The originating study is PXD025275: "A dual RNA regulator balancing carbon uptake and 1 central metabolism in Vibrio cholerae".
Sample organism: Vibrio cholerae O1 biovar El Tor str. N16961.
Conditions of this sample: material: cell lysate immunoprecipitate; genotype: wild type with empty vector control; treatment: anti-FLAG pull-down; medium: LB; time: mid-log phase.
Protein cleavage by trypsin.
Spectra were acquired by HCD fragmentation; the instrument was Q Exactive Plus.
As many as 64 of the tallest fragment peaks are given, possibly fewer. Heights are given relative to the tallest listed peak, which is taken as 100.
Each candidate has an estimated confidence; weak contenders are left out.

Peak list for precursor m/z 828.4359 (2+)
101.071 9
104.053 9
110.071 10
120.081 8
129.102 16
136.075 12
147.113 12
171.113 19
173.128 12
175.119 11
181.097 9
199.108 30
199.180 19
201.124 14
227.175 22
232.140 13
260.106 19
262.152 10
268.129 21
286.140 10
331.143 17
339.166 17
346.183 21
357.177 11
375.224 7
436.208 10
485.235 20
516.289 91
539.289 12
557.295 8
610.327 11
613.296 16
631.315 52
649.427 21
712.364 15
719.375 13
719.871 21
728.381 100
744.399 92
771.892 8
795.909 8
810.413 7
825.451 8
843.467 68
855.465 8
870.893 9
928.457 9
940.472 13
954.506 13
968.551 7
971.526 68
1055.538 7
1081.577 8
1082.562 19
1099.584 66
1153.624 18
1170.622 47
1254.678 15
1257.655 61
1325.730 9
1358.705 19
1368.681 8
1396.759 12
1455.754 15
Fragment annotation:
imm Q: 101.071
internal-GL: 171.113
a2: 173.128
y1: 175.119
internal-PT-18: 181.097
internal-PT: 199.108
b2: 201.124
y2: 232.140
internal-SPT-18: 268.129
internal-SPT: 286.140
y3: 346.183
internal-PTSA: 357.177
internal-PTSAQ: 485.235
y5: 516.289
b6: 557.295
internal-PTSAQQ: 613.296
y6: 631.315
y14-18^2: 719.375
y14-17^2: 719.871
y14^2: 728.381
y7: 744.399
y15^2: 771.892
y8-18: 825.451
y8: 843.467
y9-17: 954.506
y9: 971.526
y10-18: 1081.577
y10-17: 1082.562
y10: 1099.584
y11: 1170.622
y12: 1257.655
y13: 1358.705
y14: 1455.754
What it could be:
* LSPTSAQQVLDGLNGR - 0.99
Chemical formula: C69H118N22O25
Calculated mass: 1654.8638 Da
Error: -4.0 ppm
Bonds covered: 14 of 15
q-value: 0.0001
Protein match: Threonylcarbamoyl-AMP synthase (VC_1079, Q9KT26)
Residues the ladder does not order: G12-L13